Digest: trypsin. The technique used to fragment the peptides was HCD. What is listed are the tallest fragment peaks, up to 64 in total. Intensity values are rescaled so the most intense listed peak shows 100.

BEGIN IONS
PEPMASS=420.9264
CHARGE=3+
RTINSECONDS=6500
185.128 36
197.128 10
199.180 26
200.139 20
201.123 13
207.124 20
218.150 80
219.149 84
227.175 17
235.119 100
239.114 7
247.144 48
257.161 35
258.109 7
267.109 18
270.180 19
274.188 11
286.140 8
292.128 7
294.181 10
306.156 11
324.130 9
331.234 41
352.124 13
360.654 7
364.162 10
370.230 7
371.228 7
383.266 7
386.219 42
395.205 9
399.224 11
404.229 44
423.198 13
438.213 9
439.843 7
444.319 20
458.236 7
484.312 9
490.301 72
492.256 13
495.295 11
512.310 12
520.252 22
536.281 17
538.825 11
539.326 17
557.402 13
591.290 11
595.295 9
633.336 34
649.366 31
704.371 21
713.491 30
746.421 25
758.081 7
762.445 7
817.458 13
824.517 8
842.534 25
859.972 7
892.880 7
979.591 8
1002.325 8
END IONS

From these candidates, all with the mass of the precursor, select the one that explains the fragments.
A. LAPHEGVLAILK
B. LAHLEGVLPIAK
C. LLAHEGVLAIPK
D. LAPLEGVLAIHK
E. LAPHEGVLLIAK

Answer: E (LAPHEGVLLIAK). In terms of matched b and y ions, the counts are 10 for A, 4 for B, 1 for C, 4 for D and 12 for E.

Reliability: almost certain
Fragment matches: {"y2": 218.150, "y3": 331.234, "y4": 444.319, "y5": 557.402, "y7": 713.491, "y8": 842.534, "y9": 979.591, "y9++": 490.301, "y10++": 538.825, "b2": 185.128, "b7": 704.371, "b8": 817.458, "y2-H2O": 200.139, "y2-NH3": 201.123, "y8-H2O": 824.517, "int GVL": 270.180, "int EGV": 286.140, "int APH": 306.156, "int HEG": 324.130, "int PHE": 364.162, "int GVLL": 383.266, "int EGVL": 399.224, "int HEGV": 423.198, "int PHEGV": 520.252, "int PHEGVL": 633.336}